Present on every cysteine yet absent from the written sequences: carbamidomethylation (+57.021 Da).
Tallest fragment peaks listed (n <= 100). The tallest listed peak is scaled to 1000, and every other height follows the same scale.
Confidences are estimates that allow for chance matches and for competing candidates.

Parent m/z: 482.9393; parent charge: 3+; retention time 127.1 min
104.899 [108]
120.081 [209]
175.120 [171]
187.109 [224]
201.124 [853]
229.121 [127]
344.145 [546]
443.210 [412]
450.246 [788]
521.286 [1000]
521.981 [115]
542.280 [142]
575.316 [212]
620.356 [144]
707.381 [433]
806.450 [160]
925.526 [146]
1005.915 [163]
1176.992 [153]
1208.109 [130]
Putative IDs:
* DLDVVVVSVAGAFR (0.99)
PTMs: none; Elemental formula: C65H107N17O20; Error: +5.7 ppm; Matched intensity: 84%; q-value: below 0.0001; Source protein: Atlastin-3 (Atl3, Q91YH5); Organism: Mus musculus; Observed mass: 1445.796 Da
Fragment ions: immonium F 120.081 | y1 175.120 | int. VS 187.109 | a2 201.124 | b2 229.121 | b3 344.145 | b4 443.210 | y4 450.246 | y5 521.286 | b5 542.280 | y6 620.356 | y7 707.381 | y8 806.450

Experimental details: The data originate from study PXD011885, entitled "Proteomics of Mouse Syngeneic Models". Sample origin: Mus musculus. The sample: strain: A20; tumor type: B cell lymphoma; extract: membrane-enriched fraction. Enzymatic digestion was performed using trypsin. Acquired on Q Exactive with HCD.